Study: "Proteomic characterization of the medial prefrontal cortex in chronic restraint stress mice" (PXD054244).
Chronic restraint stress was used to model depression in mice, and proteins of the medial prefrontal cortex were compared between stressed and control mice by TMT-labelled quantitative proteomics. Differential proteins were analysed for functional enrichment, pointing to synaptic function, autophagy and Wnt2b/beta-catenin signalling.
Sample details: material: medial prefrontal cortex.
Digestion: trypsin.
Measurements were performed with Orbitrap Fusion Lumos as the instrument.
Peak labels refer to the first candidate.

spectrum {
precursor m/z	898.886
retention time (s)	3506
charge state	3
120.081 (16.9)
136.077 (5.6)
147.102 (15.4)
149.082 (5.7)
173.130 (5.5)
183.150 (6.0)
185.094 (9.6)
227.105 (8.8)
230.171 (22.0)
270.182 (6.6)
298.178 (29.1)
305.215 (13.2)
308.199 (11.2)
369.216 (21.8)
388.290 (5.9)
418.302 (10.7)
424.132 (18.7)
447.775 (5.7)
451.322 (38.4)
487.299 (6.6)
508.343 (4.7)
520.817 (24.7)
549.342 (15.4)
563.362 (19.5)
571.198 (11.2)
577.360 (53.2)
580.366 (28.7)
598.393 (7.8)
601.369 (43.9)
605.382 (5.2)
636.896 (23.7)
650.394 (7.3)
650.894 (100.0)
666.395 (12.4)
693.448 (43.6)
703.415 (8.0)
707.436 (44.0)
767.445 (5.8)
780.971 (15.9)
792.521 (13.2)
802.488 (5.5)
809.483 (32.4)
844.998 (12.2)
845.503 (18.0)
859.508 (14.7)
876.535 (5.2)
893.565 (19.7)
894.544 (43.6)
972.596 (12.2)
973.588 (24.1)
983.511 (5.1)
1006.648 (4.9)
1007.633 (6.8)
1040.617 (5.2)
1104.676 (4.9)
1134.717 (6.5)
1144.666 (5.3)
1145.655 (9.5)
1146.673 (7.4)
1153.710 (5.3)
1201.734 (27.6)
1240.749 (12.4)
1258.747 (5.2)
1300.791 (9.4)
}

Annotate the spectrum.
120.08 imm(F), 305.22 intact tag, 451.32 y1, 520.82 b4++, 577.36 b5++, 580.37 y2, 650.89 b6++, 693.45 y3, 707.44 b7++, 780.97 b8++, 792.52 y4, 809.48 b9++, 845.00 b10++, 845.50 b10++ isotope, 876.54 y5-NH3, 893.57 y5, 1006.65 y6, 1040.62 b4, 1134.72 y8, 1153.71 b5, 1300.79 b6

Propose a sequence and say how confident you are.
(tmtpro)-K(tmtpro)ESSLFIFGAITVLEK(tmtpro), probability 99%

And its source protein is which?
Synaptosomal-associated protein 47 (Snap47, Q8R570), residues 58 to 73.

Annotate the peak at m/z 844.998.
Identity of m/z 844.998: b10++ - the first 10 residues (KESSLFIFGA), charge 2+.